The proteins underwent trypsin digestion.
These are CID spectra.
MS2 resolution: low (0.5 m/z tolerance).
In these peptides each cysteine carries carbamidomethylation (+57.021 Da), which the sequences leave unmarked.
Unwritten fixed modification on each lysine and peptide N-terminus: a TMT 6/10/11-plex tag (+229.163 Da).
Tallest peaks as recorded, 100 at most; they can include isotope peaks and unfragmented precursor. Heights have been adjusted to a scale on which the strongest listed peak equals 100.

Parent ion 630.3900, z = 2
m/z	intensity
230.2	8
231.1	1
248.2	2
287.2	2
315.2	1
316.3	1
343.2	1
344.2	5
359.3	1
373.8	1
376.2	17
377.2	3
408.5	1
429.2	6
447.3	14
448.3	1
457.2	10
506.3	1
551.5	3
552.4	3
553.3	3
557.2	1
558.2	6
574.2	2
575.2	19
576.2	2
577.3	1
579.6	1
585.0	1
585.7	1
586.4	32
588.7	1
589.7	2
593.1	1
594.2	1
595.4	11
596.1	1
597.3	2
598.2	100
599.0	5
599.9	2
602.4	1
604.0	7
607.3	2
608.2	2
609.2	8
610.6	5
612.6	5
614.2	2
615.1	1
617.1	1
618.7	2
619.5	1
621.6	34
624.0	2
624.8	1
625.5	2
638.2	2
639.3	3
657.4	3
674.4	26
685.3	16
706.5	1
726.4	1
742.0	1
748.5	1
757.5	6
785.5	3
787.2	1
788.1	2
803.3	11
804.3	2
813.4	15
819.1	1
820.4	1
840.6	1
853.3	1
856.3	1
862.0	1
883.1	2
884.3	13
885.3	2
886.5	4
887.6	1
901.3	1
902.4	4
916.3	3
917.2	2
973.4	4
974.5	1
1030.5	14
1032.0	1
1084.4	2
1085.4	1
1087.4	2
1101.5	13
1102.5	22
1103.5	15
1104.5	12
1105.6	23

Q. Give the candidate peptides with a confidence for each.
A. GGLEVQAK
Conf.: confident, 99%

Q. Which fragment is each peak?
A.
b2 344.2
y1 376.2
y1 M+1 377.2
y2 447.3
y2 M+1 448.3
b3 457.2
y3 575.2
y3 M+1 576.2
b4 586.4
p-H2O 2+ 621.6
y4 674.4
b5 685.3
y5 803.3
y5 M+1 804.3
b6 813.4
y7 973.4
y7 M+1 974.5

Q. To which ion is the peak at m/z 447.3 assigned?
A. At m/z 447.3: y2, corresponding to the last 2 residues (AK), charge 1+.

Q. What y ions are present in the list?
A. y1, y2, y3, y4, y5 and y7.

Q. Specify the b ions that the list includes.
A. b2, b3, b4, b5 and b6.